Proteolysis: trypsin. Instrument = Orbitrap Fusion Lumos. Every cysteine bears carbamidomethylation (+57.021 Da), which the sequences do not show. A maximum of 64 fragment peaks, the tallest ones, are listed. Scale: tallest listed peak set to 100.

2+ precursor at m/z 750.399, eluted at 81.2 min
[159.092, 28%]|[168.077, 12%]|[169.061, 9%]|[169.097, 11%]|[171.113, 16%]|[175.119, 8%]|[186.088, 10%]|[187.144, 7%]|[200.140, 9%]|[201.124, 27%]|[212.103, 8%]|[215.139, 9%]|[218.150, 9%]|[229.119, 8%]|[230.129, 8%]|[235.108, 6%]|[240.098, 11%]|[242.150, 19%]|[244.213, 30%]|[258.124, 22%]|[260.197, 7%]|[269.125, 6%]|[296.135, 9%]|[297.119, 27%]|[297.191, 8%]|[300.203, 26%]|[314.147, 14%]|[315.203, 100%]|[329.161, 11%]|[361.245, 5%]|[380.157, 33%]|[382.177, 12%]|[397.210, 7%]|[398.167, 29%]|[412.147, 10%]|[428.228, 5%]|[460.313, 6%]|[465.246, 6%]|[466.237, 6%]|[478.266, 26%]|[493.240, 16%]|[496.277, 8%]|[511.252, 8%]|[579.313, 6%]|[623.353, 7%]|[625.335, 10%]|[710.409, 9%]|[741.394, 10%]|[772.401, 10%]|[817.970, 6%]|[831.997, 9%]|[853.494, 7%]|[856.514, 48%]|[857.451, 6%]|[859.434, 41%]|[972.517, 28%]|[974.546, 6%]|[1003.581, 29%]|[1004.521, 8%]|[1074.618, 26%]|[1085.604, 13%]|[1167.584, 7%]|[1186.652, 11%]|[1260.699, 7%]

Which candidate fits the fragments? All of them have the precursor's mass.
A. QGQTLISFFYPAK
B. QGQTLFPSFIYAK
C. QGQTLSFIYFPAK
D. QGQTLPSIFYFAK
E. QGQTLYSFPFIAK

Option A, QGQTLISFFYPAK. Matching b and y ions: 11 for A, 8 for B, 8 for C, 7 for D and 6 for E.

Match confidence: 99%
Ion assignments: 218.150 (y2), 315.203 (y3), 478.266 (y4), 625.335 (y5), 772.401 (y6), 859.434 (y7), 972.517 (y8), 1085.604 (y9), 1186.652 (y10), 186.088 (b2), 314.147 (b3), 200.140 (y2-H2O), 201.124 (y2-NH3), 297.191 (y3-H2O), 168.077 (b2-H2O), 169.061 (b2-NH3), 296.135 (b3-H2O), 297.119 (b3-NH3), 398.167 (b4-NH3), 511.252 (b5-NH3), 623.353 (b6-H2O), 857.451 (b8-H2O), 1004.521 (b9-H2O), 1167.584 (b10-H2O), 741.394 (prec-H2O++), 169.097 (int(PA)), 187.144 (int(TL-CO)), 215.139 (int(TL)), 235.108 (int(SF)), 382.177 (int(SFF))